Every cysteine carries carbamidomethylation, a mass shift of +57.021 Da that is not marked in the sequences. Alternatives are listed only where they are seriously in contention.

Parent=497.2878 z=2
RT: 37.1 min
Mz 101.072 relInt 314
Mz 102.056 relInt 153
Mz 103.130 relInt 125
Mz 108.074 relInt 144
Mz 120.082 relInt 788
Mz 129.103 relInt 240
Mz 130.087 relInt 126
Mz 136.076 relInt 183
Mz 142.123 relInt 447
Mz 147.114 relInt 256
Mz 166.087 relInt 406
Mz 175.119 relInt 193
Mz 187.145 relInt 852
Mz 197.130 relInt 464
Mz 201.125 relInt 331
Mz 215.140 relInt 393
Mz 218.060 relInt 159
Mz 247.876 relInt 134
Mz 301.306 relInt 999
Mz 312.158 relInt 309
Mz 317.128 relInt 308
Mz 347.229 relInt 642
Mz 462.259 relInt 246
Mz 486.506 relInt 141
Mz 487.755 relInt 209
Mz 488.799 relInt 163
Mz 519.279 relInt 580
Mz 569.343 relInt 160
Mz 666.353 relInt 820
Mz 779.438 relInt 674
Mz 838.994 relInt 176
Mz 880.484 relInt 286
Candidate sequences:
1. LTLFGN(deam)SLK | high
Monoisotopic mass: 992.5542 Da | Matched intensity: 59% | Bond coverage: 7 of 8 | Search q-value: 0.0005 | Protein's organism: Homo sapiens | Neutral mass: 992.561 Da
Fragment annotation:
Mz 101.072 relInt 314 ion ?
Mz 102.056 relInt 153 ion ?
Mz 103.130 relInt 125 ion ?
Mz 108.074 relInt 144 ion ?
Mz 120.082 relInt 788 ion immonium F
Mz 129.103 relInt 240 ion y1-H2O
Mz 130.087 relInt 126 ion y1-NH3
Mz 136.076 relInt 183 ion ?
Mz 142.123 relInt 447 ion ?
Mz 147.114 relInt 256 ion y1
Mz 166.087 relInt 406 ion ?
Mz 175.119 relInt 193 ion ?
Mz 187.145 relInt 852 ion a2
Mz 197.130 relInt 464 ion b2-H2O
Mz 201.125 relInt 331 ion int SL
Mz 215.140 relInt 393 ion b2
Mz 218.060 relInt 159 ion ?
Mz 247.876 relInt 134 ion ?
Mz 301.306 relInt 999 ion ?
Mz 312.158 relInt 309 ion ?
Mz 317.128 relInt 308 ion ?
Mz 347.229 relInt 642 ion y3
Mz 462.259 relInt 246 ion y4
Mz 486.506 relInt 141 ion ?
Mz 487.755 relInt 209 ion ?
Mz 488.799 relInt 163 ion ?
Mz 519.279 relInt 580 ion y5
Mz 569.343 relInt 160 ion ?
Mz 666.353 relInt 820 ion y6
Mz 779.438 relInt 674 ion y7
Mz 838.994 relInt 176 ion ?
Mz 880.484 relInt 286 ion y8

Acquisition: Sample origin: Homo sapiens. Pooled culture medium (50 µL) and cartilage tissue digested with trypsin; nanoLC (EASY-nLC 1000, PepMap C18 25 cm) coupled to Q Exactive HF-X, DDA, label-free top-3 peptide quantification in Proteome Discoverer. Proteolysis: trypsin. These are HCD spectra acquired on Q Exactive HF-X.